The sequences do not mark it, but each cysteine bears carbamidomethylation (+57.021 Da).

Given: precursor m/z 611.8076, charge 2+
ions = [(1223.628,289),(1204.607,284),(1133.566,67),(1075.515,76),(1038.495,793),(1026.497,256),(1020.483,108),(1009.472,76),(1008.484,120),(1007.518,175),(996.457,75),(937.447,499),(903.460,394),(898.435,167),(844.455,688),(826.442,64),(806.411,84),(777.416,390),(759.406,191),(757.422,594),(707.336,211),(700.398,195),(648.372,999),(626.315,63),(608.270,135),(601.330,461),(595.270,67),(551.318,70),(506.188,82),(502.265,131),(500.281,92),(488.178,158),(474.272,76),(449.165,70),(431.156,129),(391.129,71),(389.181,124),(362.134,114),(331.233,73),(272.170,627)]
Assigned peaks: 331.23 y3, 551.32 y5, 648.37 y6, 777.42 y7, 937.45 y8, 1038.50 y9, 759.41 y7-H2O, 1020.48 y9-H2O, 1133.57 y10-H2O, 389.18 PGYA internal, 391.13 TCE internal, 488.18 TCEP internal, 502.27 PGYAL internal
Possible peptides:
1) ALTCEPGYALK [99%]
Modifications: only the fixed ones
Molecular formula: C54H87N13O17S
Theoretical neutral mass: 1221.6064 Da
Explained intensity: 39%
Observed mass: 1221.601 Da

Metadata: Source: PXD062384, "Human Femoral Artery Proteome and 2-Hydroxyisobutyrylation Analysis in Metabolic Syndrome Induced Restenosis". The sample is from Homo sapiens. Cleaved with trypsin. MS instrument: timsTOF Pro. These are deconvoluted peaks, so an ion of higher charge, the precursor included, can appear at its 1+ m/z.